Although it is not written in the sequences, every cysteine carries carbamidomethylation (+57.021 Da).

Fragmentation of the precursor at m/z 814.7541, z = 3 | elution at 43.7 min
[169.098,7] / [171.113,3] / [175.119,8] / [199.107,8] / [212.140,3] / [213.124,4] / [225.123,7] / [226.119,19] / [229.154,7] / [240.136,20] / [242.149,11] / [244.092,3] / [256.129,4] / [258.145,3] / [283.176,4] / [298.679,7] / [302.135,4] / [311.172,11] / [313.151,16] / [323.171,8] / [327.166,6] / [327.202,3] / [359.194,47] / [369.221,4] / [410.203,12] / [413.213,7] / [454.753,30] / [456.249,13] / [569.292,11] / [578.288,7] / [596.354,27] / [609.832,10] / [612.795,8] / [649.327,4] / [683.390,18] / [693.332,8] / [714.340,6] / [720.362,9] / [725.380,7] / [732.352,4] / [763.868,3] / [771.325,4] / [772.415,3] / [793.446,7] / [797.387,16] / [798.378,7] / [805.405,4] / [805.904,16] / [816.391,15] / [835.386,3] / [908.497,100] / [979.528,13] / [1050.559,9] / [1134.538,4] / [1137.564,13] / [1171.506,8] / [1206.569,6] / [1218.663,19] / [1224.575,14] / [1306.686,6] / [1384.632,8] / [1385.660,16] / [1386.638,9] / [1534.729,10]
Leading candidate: KEGEAGAATPPQSPAAAPQSPPVQR
Conf.: fairly confident
Could also be: n/a
Chemical formula: C104H168N32O36
Calculated mass: 2441.2299 Da
Mass error: +4.3 ppm
Share of listed intensity explained: 69%
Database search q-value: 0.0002
Source protein: Lethal giant larvae homologue 2 domain-containing protein (NEMVEDRAFT_v1g85009, A7RKR7)
Protein positions: 670-694
Species: Nematostella vectensis
Annotated peaks: 169.098 is int. PA | 171.113 is int. TP-CO | 175.119 is y1 | 199.107 is int. TP | 226.119 is int. PQ | 240.136 is b2-H2O | 256.129 is int. SPA | 258.145 is b2 | 298.679 is y5²⁺ | 311.172 is int. PAAA | 313.151 is b7-H2O²⁺ | 323.171 is int. PPQ | 327.166 is int. SPAA | 410.203 is int. PPQS | 454.753 is y8²⁺ | 578.288 is int. PPQSPA | 596.354 is y5 | 609.832 is y12²⁺ | 612.795 is b13²⁺ | 683.390 is y6 | 714.340 is b8 | 732.352 is b16²⁺ | 793.446 is y7-H2O | 797.387 is b9-H2O | 798.378 is b9-NH3 | 805.904 is y16-NH3²⁺ | 816.391 is b18²⁺ | 908.497 is y8 | 979.528 is y9 | 1050.559 is y10 | 1137.564 is b12 | 1206.569 is b13-H2O | 1218.663 is y12 | 1224.575 is b13 | 1534.729 is b17

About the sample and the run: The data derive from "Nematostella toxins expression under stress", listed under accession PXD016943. organism=Nematostella vectensis. The study asks how abiotic stress affects venom (toxin) production in the sea anemone Nematostella vectensis from populations along a latitudinal cline. For proteomics, female polyps from a Massachusetts and a North Carolina population were exposed to a combined stress (heat, salinity, UV) or kept at control conditions, and their proteomes were compared by label-free quantification, with control and stress samples run in pairs and technical triplicates. Recorded for this sample: material: whole polyps (3 females pooled); strain: North Carolina population; treatment: control (20 °C, normal conditions). Proteolysis was carried out with trypsin. MS instrument: Q Exactive | fragmentation: HCD.